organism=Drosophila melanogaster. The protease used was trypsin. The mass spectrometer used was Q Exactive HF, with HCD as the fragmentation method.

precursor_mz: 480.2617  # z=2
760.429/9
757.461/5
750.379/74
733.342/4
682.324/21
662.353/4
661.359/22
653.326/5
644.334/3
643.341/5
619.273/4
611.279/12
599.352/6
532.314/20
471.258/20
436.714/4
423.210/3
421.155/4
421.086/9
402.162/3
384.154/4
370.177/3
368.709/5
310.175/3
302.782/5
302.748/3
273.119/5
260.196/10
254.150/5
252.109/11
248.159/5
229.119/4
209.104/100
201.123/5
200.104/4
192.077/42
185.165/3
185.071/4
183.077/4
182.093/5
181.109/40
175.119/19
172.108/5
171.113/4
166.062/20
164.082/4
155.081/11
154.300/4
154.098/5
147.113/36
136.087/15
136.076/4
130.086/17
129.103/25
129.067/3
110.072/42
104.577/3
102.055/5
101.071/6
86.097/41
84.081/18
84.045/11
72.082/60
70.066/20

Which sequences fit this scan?
1) QAVESNAIK	firm, 99%

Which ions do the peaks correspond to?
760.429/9 [y7]
757.461/5 [?]
750.379/74 [?]
733.342/4 [?]
682.324/21 [b7-H2O]
662.353/4 [?]
661.359/22 [y6]
653.326/5 [?]
644.334/3 [y6-NH3]
643.341/5 [y6-H2O]
619.273/4 [?]
611.279/12 [b6-H2O]
599.352/6 [?]
532.314/20 [y5]
471.258/20 [precursor-H2O++]
436.714/4 [?]
423.210/3 [?]
421.155/4 [?]
421.086/9 [?]
402.162/3 [int(ESNA)]
384.154/4 [?]
370.177/3 [?]
368.709/5 [?]
310.175/3 [?]
302.782/5 [?]
302.748/3 [?]
273.119/5 [int(SNA)]
260.196/10 [y2]
254.150/5 [?]
252.109/11 [?]
248.159/5 [?]
229.119/4 [?]
209.104/100 [?]
201.123/5 [?]
200.104/4 [b2]
192.077/42 [?]
185.165/3 [?]
185.071/4 [?]
183.077/4 [b2-NH3]
182.093/5 [b2-H2O]
181.109/40 [?]
175.119/19 [?]
172.108/5 [a2]
171.113/4 [?]
166.062/20 [?]
164.082/4 [?]
155.081/11 [?]
154.300/4 [?]
154.098/5 [?]
147.113/36 [y1]
136.087/15 [?]
136.076/4 [?]
130.086/17 [y1-NH3]
129.103/25 [y1-H2O]
129.067/3 [?]
110.072/42 [?]
104.577/3 [?]
102.055/5 [imm E]
101.071/6 [a1]
86.097/41 [imm L/I]
84.081/18 [imm K-NH3]
84.045/11 [imm E-H2O]
72.082/60 [imm V]
70.066/20 [?]

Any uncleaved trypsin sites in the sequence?
Zero.

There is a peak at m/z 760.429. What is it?
m/z 760.429, ion y7, the last 7 residues (VESNAIK), charge 1+.